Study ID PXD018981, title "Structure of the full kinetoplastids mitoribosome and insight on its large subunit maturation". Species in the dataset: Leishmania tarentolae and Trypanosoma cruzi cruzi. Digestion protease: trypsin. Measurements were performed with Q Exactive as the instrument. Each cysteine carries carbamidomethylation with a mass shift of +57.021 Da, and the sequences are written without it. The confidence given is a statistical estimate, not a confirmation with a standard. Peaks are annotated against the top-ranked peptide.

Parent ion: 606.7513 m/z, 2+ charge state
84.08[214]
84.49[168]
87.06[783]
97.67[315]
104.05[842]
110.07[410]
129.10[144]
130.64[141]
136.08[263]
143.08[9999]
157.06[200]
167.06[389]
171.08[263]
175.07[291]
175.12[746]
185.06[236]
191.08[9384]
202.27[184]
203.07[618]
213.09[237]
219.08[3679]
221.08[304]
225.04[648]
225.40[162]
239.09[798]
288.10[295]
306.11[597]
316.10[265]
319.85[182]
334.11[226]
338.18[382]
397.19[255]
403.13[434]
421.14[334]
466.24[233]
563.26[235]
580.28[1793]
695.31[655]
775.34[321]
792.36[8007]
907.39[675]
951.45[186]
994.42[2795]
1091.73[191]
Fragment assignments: 175.12 y1, 338.18 y2, 466.24 y3, 580.28 y4, 695.31 y5, 792.36 y6, 907.39 y7, 994.42 y8, 219.08 b2, 306.11 b3, 421.14 b4, 563.26 y4-NH3, 775.34 y6-NH3, 288.10 b3-H2O, 403.13 b4-H2O, 191.08 a2, 175.07 int SD-CO, 185.06 int SD-H2O, 203.07 int SD, 213.09 int DP, 316.10 int MSD-H2O, 334.11 int MSD, 87.06 N immonium, 104.05 M immonium, 136.08 Y immonium
Candidate: SMSDPDNQYR, 0.99
Modified residues: none; Chemical formula: C48H73N15O20S; Precursor error: +0.3 ppm; Organism: Leishmania tarentolae; Cleavage: one end was not made by the enzyme